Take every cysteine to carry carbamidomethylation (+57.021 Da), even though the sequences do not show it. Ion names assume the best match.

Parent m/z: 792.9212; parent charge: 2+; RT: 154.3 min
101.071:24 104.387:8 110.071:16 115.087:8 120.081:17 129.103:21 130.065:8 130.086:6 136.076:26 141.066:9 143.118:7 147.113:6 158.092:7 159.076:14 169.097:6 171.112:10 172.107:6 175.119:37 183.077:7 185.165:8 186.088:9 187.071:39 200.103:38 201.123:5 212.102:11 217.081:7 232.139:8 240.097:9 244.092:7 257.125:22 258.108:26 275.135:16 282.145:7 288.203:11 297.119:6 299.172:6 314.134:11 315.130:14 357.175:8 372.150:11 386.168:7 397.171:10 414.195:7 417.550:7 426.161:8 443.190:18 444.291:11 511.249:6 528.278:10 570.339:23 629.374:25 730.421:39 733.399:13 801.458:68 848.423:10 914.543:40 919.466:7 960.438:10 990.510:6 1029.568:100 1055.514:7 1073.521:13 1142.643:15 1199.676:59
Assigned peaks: immonium Q (101.071); internal GI-CO (143.118); y1-NH3 (158.092); a2 (159.076); internal GI (171.112); internal AQ-CO (172.107); y1 (175.119); internal QG (186.088); b2 (187.071); internal AQ (200.103); b3-H2O (240.097); internal AQG (257.125); b3 (258.108); y2 (288.203); internal QGI (299.172); internal DAQ (315.130); internal DAQG (372.150); b4 (386.168); internal QGID (414.195); b5-NH3 (426.161); b5 (443.190); y4 (444.291); y6 (629.374); y7 (730.421); y8 (801.458); y9 (914.543); y10 (1029.568); y12 (1199.676)
Putative IDs:
1. ADAQGIDIATGQGVLR (prob. 0.99)
Modified residues: none | Formula: C66H113N21O24 | Calculated mass: 1583.8267 Da | Protein match: Methionyl-tRNA formyltransferase (fmt, Q7WQS8) | Residues: 274-289 | Precursor neutral mass: 1583.828 Da

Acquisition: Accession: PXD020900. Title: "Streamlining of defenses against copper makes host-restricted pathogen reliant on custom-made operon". Derived from Bordetella bronchiseptica. Recorded for this sample: material: cells; medium: Stainer-Scholte medium. Proteins were subjected to digestion with trypsin. Instrument | Q Exactive.